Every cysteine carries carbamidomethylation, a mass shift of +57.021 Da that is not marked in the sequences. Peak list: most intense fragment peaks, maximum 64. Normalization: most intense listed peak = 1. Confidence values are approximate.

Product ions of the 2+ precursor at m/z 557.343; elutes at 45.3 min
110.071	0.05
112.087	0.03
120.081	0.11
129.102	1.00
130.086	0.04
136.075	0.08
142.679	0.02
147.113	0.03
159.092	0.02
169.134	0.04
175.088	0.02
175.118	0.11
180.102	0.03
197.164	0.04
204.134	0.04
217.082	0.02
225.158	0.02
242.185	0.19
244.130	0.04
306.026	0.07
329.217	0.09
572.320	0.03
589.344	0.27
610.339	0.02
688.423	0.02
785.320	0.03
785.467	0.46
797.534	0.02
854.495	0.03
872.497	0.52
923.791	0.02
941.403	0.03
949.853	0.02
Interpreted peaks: {"175.118": "y1", "589.344": "y5", "785.467": "y7", "872.497": "y8", "242.185": "b2", "329.217": "b3", "572.320": "y5-NH3", "854.495": "y8-H2O", "225.158": "b2-NH3", "112.087": "imm R-NH3", "120.081": "imm F"}
Leading candidate: LKSPVPFLGR - 99%
Elemental formula: C53H88N14O12
Explained intensity: 52%
Backbone bonds with an ion: 4 of 9
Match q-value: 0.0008
Protein: Sarcosine dehydrogenase, mitochondrial (SARDH, Q9UL12)
Location: 801-810

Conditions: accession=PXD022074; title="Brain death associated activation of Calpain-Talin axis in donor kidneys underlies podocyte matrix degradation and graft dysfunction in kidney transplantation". Taxonomy: Homo sapiens. Recorded for this sample: run type: fraction series; material: kidney cortex biopsy, pooled; fraction: gel slice 08. The digestion used trypsin. MS used: Q Exactive HF.